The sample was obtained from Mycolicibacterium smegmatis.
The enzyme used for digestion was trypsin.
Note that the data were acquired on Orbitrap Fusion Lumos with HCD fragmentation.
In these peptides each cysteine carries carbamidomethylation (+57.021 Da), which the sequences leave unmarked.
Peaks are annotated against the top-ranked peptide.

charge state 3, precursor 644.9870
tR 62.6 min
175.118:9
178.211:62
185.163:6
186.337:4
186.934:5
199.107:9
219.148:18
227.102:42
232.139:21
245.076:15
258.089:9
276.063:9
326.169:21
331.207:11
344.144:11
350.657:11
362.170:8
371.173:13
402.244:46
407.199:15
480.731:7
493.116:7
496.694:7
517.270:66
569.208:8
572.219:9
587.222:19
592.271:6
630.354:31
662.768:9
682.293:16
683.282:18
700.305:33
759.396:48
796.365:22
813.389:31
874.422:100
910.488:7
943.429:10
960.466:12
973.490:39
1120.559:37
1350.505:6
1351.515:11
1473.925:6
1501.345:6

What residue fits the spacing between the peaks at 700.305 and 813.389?
The observed gap, 113.084, agrees with the residue mass of leucine or isoleucine (L/I), 113.084.

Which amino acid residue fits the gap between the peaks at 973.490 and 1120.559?
The gap comes to 147.069. The residue that fits is phenylalanine (F), residue mass 147.068.

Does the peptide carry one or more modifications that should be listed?
No, nothing to report.

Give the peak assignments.
y1 +R	175.118
y2 +G	232.139
y3 +V	331.207
y4 +A	402.244
y5 +D	517.270
y6 +I	630.354
y7 +E	759.396
y8 +D	874.422
y9 +V	973.490
y10 +F	1120.559
b5	587.222
b6 +I	700.305
b7 +I	813.389
b5-H2O	569.208
b6-H2O	682.293
b6-NH3	683.282
b7-NH3	796.365
b8-NH3	943.429
internal DE	245.076
internal PC	258.089
internal VDE	344.144
internal FVD	362.170
internal PCI	371.173

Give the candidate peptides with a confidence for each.
QNSPCIIFVDEIDAVGR (confidence 99%)